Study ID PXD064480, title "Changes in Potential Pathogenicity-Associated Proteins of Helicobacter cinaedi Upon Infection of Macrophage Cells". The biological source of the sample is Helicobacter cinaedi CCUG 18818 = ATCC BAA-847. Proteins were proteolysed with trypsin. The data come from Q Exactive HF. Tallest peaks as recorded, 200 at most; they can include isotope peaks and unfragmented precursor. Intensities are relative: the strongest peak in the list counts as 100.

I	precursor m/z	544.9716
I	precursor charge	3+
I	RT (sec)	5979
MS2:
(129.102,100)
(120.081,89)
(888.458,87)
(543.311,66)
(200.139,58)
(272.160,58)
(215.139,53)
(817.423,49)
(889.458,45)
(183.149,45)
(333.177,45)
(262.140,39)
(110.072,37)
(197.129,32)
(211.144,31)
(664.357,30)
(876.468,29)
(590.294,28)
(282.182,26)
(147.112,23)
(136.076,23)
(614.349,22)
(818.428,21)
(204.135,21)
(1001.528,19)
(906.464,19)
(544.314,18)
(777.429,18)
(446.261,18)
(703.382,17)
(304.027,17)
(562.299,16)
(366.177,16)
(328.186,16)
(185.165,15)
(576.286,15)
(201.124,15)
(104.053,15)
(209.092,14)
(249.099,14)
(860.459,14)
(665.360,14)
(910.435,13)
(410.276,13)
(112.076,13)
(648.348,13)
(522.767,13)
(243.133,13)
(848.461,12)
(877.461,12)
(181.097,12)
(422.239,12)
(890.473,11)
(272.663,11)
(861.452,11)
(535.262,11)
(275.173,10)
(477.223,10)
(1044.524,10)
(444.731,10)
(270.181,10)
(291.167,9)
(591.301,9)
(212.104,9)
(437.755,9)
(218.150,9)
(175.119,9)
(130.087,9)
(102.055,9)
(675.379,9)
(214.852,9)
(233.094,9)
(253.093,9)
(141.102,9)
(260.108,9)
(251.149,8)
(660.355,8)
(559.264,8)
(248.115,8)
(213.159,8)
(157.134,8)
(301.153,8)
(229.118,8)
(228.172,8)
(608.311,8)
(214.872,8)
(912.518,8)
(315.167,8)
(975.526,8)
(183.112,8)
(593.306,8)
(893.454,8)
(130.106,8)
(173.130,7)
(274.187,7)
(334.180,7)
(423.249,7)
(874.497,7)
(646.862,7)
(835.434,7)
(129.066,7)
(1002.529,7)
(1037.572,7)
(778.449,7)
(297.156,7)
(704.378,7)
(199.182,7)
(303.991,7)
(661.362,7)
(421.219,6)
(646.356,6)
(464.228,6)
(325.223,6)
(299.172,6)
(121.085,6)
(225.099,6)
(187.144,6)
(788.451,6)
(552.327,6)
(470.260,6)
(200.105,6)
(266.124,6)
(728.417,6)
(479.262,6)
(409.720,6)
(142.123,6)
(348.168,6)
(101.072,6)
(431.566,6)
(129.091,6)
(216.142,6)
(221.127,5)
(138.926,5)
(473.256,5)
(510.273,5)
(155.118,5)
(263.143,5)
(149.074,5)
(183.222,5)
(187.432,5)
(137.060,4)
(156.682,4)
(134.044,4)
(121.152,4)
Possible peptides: {"EILDHINALAPIAKD": "99%"}
Monoisotopic mass: 1631.8883 Da | Precursor error: +2.9 ppm | Share of listed intensity explained: 39% | Backbone bonds with an ion: 11 of 14 | Protein match: UDP-N-acetylglucosamine--N-acetylmuramyl-(pentapeptide) pyrophosphoryl-undecaprenol N-acetylglucosamine transferase (murG, A0AAI8ML23) | Organism: Helicobacter cinaedi | Neutral mass: 1631.893 Da
Fragment annotation: 134.044 y1 +D | 262.140 y2 +K | 333.177 y3 +A | 446.261 y4 +I | 543.311 y5 +P | 272.160 y5 2+ | 614.349 y6 +A | 912.518 y9 +NAL | 243.133 b2 +EI | 608.311 b5 +LDH | 835.434 b7 +IN | 906.464 b8 +A | 510.273 b9 2+ +L | 315.167 y3-H2O | 299.172 y6-NH3 2+ | 590.294 b5-H2O | 703.382 b6-H2O | 817.423 b7-H2O | 888.458 b8-H2O | 444.731 b8-H2O 2+ | 1001.528 b9-H2O | 102.055 a1 | 215.139 a2 | 282.182 int(LAP) | 366.177 int(LDH) | 410.276 int(PIAK) | 479.262 int(ILDH) | 110.072 immonium H | 216.142 a2 13C | 263.143 y2 13C | 272.663 y5 2+ 13C | 334.180 y3 13C | 544.314 y5 13C | 591.301 b5-H2O 13C | 818.428 b7-H2O 13C | 889.458 b8-H2O 13C | 1002.529 b9-H2O 13C